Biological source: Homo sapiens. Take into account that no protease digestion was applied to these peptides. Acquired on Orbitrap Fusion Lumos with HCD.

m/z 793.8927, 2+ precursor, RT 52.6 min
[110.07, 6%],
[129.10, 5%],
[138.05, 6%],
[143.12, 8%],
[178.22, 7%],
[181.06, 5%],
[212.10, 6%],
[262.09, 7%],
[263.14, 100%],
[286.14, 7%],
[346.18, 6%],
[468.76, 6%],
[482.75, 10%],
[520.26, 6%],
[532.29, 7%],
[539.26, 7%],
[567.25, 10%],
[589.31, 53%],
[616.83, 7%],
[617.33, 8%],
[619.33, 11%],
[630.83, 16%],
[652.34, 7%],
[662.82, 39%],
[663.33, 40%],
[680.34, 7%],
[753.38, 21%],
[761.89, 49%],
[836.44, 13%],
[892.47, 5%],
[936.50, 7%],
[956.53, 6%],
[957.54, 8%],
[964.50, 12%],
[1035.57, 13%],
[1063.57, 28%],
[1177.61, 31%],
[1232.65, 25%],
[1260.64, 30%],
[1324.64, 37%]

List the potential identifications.
GLDSGHIRGAVNM(ox)PF
How sure: 99%

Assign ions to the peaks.
263.14 -> y2 | 286.14 -> b3 | 567.25 -> b6 | 680.34 -> b7 | 836.44 -> b8 | 964.50 -> b10 | 482.75 -> b10^2+ | 1063.57 -> b11 | 532.29 -> b11^2+ | 1177.61 -> b12 | 589.31 -> b12^2+ | 1324.64 -> b13 | 662.82 -> b13^2+ | 346.18 -> y3-64 | 956.53 -> y9-64 | 1260.64 -> b13-64 | 143.12 -> a2 | 539.26 -> a6 | 652.34 -> a7 | 936.50 -> a10 | 1035.57 -> a11 | 761.89 -> precursor-64^2+ | 262.09 -> int(NM(ox)) | 110.07 -> immonium H | 663.33 -> b13^2+ isotope

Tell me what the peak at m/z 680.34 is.
The peak at m/z 680.34 is b7: the first 7 residues (GLDSGHI), charge 1+.